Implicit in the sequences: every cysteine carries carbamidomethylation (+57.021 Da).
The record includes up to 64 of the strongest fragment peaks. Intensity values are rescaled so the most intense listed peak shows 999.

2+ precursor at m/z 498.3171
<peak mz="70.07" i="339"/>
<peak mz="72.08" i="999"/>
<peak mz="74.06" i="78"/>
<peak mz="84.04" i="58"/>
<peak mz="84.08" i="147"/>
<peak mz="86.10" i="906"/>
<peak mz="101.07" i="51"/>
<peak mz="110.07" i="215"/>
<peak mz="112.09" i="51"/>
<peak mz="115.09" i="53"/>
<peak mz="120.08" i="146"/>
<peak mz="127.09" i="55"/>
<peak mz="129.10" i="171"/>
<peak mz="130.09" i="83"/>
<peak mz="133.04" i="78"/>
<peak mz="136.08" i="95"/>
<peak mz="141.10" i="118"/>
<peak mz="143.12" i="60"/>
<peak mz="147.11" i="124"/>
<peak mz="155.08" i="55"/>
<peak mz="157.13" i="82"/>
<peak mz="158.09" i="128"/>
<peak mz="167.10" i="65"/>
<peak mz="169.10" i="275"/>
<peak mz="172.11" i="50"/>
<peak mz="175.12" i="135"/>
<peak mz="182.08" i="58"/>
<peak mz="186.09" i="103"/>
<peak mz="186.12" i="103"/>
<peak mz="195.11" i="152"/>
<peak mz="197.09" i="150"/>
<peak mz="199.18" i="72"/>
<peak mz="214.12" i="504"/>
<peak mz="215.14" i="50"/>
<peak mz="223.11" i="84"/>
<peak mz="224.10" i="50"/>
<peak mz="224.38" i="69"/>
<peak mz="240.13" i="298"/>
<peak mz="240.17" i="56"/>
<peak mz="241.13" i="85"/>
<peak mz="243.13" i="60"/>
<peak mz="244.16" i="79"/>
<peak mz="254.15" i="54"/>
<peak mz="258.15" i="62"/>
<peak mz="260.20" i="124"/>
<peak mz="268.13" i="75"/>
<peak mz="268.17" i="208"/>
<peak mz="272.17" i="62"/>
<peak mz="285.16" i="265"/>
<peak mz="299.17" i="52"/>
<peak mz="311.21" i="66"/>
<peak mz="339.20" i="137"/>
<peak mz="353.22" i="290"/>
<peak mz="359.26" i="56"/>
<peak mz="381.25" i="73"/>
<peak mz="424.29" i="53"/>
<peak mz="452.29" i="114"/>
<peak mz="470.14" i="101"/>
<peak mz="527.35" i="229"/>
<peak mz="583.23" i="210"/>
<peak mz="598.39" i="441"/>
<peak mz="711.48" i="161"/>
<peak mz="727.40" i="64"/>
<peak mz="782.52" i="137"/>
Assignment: VNAIAPAVIK
Estimated confidence: 0.99
Modifications: none | Elemental formula: C46H82N12O12 | Theoretical neutral mass: 994.6175 Da | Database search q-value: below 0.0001 | Source protein: SDR family oxidoreductase (OGH68_05385, A0ABY6I1U5) | Protein positions: 187-196 | Species: Streptomyces peucetius | Order not shown by the fragments: V1-N2, P6-A7
Ions assigned: 72.08: immonium V; 86.10: immonium L/I; 214.12: b2; 598.39: y6; 70.07: immonium P; 240.13: APA internal; 353.22: AIAP internal; 169.10: AP internal; 285.16: b3; 527.35: y5; 268.17: PAV internal; 129.10: y1-H2O; 711.48: y7; 197.09: b2-NH3; 84.08: immonium K-NH3; 782.52: y8; 339.20: APAV internal; 158.09: NA-CO internal; 260.20: y2; 147.11: y1; 141.10: AP-CO internal; 186.09: NA internal; 186.12: a2; 130.09: y1-NH3; 268.13: b3-NH3; 381.25: PAVI internal; 359.26: y3; 299.17: NAI internal

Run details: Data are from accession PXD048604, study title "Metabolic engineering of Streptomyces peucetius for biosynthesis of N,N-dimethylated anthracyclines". Species sampled: Streptomyces peucetius subsp. caesius. The sample was digested using trypsin. Run on Q Exactive HF, fragmented with HCD.